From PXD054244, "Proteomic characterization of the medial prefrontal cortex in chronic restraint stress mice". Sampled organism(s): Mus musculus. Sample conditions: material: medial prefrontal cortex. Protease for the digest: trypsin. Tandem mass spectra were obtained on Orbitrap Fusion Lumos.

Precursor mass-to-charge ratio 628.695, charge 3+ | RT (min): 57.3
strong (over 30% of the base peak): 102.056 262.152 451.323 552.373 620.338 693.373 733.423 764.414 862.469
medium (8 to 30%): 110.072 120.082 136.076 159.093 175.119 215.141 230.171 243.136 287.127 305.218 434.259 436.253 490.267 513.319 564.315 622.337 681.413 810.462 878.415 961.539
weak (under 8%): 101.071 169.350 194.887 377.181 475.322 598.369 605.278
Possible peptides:
#1 (tmtpro)-EWLEVLEETK(tmtpro): 99%
Modifications: a TMTpro tag on the N-terminus and a TMTpro tag on K10; Elemental formula: C74[13C]14H140N14[15N]4O26; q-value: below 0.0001; Protein's organism: Mus musculus; Order taken from the database: none
Fragment ions:
E immonium	102.056
W immonium	159.093
internal-LE-CO	215.141
internal-LE	243.136
whole tag	305.218
b(1)	434.259
y(1)	451.323
y(2)	552.373
b(2)	620.338
y(3)	681.413
b(3)	733.423
y(4)	810.462
b(4)	862.469
b(5)	961.539